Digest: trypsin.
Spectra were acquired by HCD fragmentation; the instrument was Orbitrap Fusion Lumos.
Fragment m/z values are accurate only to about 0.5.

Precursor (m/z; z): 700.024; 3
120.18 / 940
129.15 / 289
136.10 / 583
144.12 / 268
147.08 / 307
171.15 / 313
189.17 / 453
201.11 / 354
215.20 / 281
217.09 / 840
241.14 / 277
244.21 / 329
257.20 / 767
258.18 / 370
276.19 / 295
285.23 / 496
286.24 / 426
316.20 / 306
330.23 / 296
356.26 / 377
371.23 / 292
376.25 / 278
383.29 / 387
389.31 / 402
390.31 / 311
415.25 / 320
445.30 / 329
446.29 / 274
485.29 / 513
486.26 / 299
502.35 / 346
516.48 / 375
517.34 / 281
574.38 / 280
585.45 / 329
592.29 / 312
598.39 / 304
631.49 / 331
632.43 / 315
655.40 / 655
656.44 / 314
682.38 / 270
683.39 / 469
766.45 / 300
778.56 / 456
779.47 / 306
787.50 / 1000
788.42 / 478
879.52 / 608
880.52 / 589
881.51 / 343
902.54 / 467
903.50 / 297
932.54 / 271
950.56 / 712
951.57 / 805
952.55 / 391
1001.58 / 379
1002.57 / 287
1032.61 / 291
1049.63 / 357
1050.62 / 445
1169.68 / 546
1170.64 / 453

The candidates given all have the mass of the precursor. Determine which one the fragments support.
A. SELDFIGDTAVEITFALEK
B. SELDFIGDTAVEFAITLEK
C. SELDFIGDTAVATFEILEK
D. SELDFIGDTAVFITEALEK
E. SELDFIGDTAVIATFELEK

C. The b and y ions that match come to 9 for A, 9 for B, 14 for C, 9 for D and 11 for E.

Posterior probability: 0.99
Annotation: 120.18 immonium F, 129.15 y1-H2O+, 147.08 y1+, 189.17 a2+, 217.09 b2+, 276.19 y2+, 330.23 b3+, 371.23 y3-H2O+, 389.31 y3+, 445.30 b4+, 502.35 y4+, 574.38 b5-H2O+, 592.29 b5+, 631.49 y5+, 778.56 y6+, 879.52 y7+, 932.54 y8-H2O+ or y17-H2O++, 950.56 y8+, 1032.61 y9-NH3+, 1049.63 y9+